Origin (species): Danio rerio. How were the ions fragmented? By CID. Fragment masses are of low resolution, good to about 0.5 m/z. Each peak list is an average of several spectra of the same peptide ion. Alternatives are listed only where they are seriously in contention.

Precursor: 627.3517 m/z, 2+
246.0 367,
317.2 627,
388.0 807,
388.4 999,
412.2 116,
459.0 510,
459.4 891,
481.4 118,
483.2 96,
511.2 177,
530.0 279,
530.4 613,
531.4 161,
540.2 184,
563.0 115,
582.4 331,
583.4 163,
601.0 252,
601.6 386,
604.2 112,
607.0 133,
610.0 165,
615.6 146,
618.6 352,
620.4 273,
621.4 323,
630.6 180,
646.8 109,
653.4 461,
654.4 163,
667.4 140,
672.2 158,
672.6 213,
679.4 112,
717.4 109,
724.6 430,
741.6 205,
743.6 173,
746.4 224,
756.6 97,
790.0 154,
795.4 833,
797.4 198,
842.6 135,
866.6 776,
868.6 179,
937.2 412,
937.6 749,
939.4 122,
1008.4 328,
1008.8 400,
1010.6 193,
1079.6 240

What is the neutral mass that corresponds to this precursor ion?
From (m/z − 1.00728) × 2 we get 1252.689 Da.

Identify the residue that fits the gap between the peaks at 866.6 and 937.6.
A difference of 71.0 is observed; it matches alanine (A), residue mass 71.0.

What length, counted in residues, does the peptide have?
Residues: 14.

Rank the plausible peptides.
(ac)-ANLAVAAAAAAAAR
Confidence in the match: 0.99

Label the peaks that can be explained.
  388.4 y4
  459.4 y5
  795.4 b9
  866.6 b10
  937.6 b11
  317.2 y3
  530.4 y6
  653.4 b7
  724.6 b8
  601.6 y7
  246.0 y2
  618.6 p-18^2+
  582.4 b6
  1008.4 b12
  1079.6 b13
  672.6 y8
  511.2 b5
  743.6 y9
  583.4 b6 M+1
  654.4 b7 M+1
  531.4 y6 M+1
  842.6 y10
  412.2 b4
  483.2 a5